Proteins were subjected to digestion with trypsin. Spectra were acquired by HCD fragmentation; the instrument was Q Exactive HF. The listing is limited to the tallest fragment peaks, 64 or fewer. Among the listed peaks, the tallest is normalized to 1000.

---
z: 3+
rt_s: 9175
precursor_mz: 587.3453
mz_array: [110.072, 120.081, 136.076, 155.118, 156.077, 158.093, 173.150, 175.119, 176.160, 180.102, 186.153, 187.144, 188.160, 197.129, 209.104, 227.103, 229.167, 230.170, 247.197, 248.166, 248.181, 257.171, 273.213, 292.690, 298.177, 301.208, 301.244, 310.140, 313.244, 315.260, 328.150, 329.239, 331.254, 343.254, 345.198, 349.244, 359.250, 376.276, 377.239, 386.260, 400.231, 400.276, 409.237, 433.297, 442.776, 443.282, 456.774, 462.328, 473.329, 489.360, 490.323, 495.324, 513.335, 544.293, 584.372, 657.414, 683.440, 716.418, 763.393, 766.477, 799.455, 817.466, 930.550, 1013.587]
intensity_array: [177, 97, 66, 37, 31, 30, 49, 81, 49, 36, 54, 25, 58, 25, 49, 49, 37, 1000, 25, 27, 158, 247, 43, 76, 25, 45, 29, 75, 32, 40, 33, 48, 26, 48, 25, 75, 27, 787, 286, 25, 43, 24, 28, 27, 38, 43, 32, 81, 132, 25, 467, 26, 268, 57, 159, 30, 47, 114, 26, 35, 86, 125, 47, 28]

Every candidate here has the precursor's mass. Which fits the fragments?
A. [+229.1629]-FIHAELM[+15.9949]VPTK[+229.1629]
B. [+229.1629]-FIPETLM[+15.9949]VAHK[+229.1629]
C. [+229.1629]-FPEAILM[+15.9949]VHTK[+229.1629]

B, that is, [+229.1629]-FIPETLM[+15.9949]VAHK[+229.1629]. Tally of matched b and y ions: 4 for A, 11 for B and 2 for C.

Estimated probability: 99%
Fragment ions:
mz,ion
110.072,immonium H
120.081,immonium F
209.104,internal AH
227.103,internal PE
230.170,tag ion
257.171,y2++
292.690,y3++
310.140,internal PET-H2O
328.150,internal PET
349.244,a1
359.250,y1-NH3
376.276,y1
377.239,b1
462.328,a2
490.323,b2
495.324,y2-H2O
513.335,y2
584.372,y3
683.440,y4
716.418,b4
766.477,y5-CH4SO
799.455,b5-H2O
817.466,b5
930.550,b6
1013.587,b7-CH4SO